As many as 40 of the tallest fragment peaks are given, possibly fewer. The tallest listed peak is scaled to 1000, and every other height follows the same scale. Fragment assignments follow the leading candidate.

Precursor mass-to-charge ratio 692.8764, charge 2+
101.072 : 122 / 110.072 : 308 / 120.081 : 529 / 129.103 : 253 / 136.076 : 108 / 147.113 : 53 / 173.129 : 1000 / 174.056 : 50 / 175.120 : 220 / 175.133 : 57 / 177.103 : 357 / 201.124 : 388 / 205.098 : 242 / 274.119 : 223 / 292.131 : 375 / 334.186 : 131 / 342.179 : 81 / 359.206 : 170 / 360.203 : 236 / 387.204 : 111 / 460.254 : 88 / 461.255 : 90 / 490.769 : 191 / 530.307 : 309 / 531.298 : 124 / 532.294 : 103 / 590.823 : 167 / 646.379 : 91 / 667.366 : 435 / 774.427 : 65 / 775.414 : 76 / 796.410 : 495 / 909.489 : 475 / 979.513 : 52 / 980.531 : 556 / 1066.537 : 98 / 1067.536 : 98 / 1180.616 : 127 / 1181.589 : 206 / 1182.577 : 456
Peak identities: y1 = 175.120, y4 = 360.203, y6 = 530.307, y7 = 667.366, y7(2+) = 334.186, y8 = 796.410, y9 = 909.489, y10 = 980.531, y10(2+) = 490.769, y12(2+) = 590.823, b2 = 205.098, b3 = 292.131, b3-H2O = 274.119, b4-H2O = 387.204, a2 = 177.103, int SL-CO = 173.129, int SL = 201.124, imm(H) = 110.072, imm(F) = 120.081
Call: GFSLALEHGIGGAR
Estimated confidence: 99%
Modified residues: none; Calculated monoisotopic mass: 1383.7259 Da; Precursor error: +8.9 ppm; Backbone bonds with an ion: 9 of 13; Source protein: UPF0652 protein (DDB_G0293552, Q54BM8); Organism: Dictyostelium discoideum; Observed mass: 1383.738 Da

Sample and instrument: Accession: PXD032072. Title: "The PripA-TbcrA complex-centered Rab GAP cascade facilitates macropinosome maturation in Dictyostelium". Sample species: Dictyostelium discoideum. Protein cleavage by trypsin. Recorded with HCD fragmentation (instrument: Q Exactive).